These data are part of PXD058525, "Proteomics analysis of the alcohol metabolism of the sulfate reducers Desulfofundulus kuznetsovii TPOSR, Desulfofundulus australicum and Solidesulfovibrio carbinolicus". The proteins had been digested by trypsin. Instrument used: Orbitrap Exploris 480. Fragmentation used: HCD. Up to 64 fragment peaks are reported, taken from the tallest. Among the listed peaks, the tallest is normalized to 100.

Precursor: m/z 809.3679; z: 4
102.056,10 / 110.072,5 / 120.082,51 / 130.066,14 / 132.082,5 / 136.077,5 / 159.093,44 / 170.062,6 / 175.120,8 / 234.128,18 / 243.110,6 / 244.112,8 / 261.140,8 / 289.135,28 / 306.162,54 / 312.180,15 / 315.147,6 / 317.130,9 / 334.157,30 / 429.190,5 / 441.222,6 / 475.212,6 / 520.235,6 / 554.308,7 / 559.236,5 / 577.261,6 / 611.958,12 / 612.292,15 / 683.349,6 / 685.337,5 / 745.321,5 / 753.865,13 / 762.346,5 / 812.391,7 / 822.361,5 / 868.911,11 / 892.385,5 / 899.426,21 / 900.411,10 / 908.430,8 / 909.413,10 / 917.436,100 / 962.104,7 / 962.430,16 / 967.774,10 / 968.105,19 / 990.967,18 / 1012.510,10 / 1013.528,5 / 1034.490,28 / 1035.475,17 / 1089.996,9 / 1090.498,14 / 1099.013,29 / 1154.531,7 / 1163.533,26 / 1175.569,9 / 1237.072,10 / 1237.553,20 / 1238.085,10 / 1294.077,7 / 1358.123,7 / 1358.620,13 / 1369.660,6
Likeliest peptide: WFWGANFEESFPTEHGHYLSEEIEHR
Posterior probability: 0.99
Runners-up: none found
Elemental formula: C150H196N38O44 | Calculated mass: 3233.4268 Da | Precursor mass error: +4.9 ppm | From protein: 4Fe-4S ferredoxin (C3Y92_18550, A0A4P6HSM4) | Neutral mass: 3233.442 Da
Ion assignments: 175.120 = y(1), 312.180 = y(2), 441.222 = y(3), 554.308 = y(4), 683.349 = y(5), 812.391 = y(6), 899.426 = y(7), 1012.510 = y(8), 1175.569 = y(9), 1369.660 = y(11), 685.337 = y(11)++, 753.865 = y(12)++, 868.911 = y(14)++, 917.436 = y(15)++, 611.958 = y(15)+++, 990.967 = y(16)++, 1034.490 = y(17)++, 1099.013 = y(18)++, 1163.533 = y(19)++, 1237.072 = y(20)++, 1294.077 = y(21)++, 1358.123 = y(23)++, 967.774 = y(24)+++, 334.157 = b(2), 520.235 = b(3), 577.261 = b(4), 762.346 = b(6), 909.413 = b(7), 908.430 = y(15)-H2O++, 1089.996 = y(18)-H2O++, 1090.498 = y(18)-NH3++, 1154.531 = y(19)-H2O++, 745.321 = b(6)-NH3, 892.385 = b(7)-NH3, 306.162 = a(2), 243.110 = internal GAN, 315.147 = internal WGA, 429.190 = internal WGAN, 102.056 = imm(E), 110.072 = imm(H), 120.082 = imm(F), 136.077 = imm(Y), 159.093 = imm(W), 612.292 = y(15)+++ isotope, 968.105 = y(24)+++ isotope, 1358.620 = y(23)++ isotope